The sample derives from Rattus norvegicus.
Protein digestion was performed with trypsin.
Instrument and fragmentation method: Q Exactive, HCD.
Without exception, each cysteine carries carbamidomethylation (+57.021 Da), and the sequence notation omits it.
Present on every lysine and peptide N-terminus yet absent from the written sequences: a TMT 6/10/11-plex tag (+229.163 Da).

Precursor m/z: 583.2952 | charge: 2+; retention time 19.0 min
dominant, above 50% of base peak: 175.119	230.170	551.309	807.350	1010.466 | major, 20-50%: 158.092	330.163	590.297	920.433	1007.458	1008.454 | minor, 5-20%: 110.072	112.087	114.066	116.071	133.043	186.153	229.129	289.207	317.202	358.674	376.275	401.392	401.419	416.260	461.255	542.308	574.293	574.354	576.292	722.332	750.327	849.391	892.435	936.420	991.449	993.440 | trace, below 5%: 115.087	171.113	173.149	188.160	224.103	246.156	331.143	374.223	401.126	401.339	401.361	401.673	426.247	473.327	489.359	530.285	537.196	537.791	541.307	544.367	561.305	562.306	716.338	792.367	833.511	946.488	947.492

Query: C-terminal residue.
Arginine (R).

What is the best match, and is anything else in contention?
* SGSECGLAR: 99%

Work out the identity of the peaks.
m/z 112.087: imm. R-NH3
m/z 133.043: imm. C(cam)
m/z 158.092: y1-NH3
m/z 171.113: GL internal
m/z 175.119: y1
m/z 229.129: y2-NH3
m/z 230.170: tag ion
m/z 246.156: y2
m/z 289.207: a1
m/z 317.202: b1
m/z 331.143: CGL internal
m/z 374.223: b2
m/z 416.260: y4
m/z 461.255: b3
m/z 562.306: a4
m/z 574.293: prec-H2O++
m/z 576.292: y5
m/z 590.297: b4
m/z 722.332: a5
m/z 750.327: b5
m/z 792.367: y7
m/z 807.350: b6
m/z 849.391: y8
m/z 892.435: a7
m/z 920.433: b7

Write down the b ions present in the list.
b1, b2, b3, b4, b5, b6 and b7.